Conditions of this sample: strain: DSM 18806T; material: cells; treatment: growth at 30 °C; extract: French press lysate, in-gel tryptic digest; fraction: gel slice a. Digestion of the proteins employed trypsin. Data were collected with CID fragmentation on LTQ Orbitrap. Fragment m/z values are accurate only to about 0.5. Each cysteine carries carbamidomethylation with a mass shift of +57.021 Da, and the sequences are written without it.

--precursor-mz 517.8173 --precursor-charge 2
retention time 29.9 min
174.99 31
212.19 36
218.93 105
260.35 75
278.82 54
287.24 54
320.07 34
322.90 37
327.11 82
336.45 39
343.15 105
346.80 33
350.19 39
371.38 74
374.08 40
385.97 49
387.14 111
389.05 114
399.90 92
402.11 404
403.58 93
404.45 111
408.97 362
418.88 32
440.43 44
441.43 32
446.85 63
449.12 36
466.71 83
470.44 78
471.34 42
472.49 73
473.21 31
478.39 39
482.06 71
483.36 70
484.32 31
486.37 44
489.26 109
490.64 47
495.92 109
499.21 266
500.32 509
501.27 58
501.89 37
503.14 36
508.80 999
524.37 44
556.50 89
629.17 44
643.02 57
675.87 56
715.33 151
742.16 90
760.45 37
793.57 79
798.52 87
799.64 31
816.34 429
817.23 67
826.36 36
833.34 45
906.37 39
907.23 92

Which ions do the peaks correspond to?
218.93 b_2, 320.07 b_3, 374.08 y_3, 408.97 y_7^2, 508.80 precursor-H2O^2, 715.33 y_6, 742.16 b_7-H2O, 760.45 b_7, 798.52 y_7-H2O, 799.64 y_7-H2O iso1, 816.34 y_7, 817.23 y_7 iso1

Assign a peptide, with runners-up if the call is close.
AFTLDIVKK - 90%

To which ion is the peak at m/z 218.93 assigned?
Assignment for m/z 218.93: b_2, i.e. the first 2 residues (AF), charge 1+.

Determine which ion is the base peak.
m/z: 508.80 | Ion: precursor-H2O^2 | Description: the whole peptide after loss of water